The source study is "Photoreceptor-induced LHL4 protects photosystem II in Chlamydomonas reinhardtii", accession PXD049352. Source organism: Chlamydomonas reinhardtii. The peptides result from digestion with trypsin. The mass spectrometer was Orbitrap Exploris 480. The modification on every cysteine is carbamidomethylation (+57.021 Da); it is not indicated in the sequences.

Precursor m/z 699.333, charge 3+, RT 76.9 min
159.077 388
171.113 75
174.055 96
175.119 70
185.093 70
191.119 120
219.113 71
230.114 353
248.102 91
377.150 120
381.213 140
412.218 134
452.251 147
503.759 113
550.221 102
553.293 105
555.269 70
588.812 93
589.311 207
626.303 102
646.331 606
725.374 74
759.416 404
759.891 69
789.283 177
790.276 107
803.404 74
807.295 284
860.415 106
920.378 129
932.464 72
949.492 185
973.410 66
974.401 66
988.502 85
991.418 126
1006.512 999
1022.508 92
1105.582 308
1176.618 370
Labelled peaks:
b2: 159.077
internal GI: 171.113
b3: 230.114
internal GW[Trp->Kynurenin]: 248.102
b4: 377.150
y3: 381.213
y4: 452.251
y9++: 503.759
y10++: 553.293
y11++: 588.812
y5: 589.311
y6: 646.331
y7: 759.416
y15++: 759.891
b9-H2O: 789.283
b9-NH3: 790.276
y16++: 803.404
b9: 807.295
b10: 920.378
y8-NH3: 932.464
y8: 949.492
b11-H2O: 973.410
y9-H2O: 988.502
b11: 991.418
y9: 1006.512
y10: 1105.582
y11: 1176.618
Proposed peptide: TGAM[Oxidation]NSGDGIAVGW[Trp->Kynurenin]LGHASFK 90%
Modified residues: oxidation on M4 and oxidation to kynurenine on W14 | Formula: C90H138N26O30S | Calculated monoisotopic mass: 2094.9793 Da | Explained intensity: 83% | Backbone bonds with an ion: 15 of 20 | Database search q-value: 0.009 | Protein: Photosystem II CP47 reaction center protein (psbB, P37255) | Position in protein: 327-347 | Measured neutral mass: 2094.977 Da | Order not shown by the fragments: T1-G2, G7-G9, S19-K21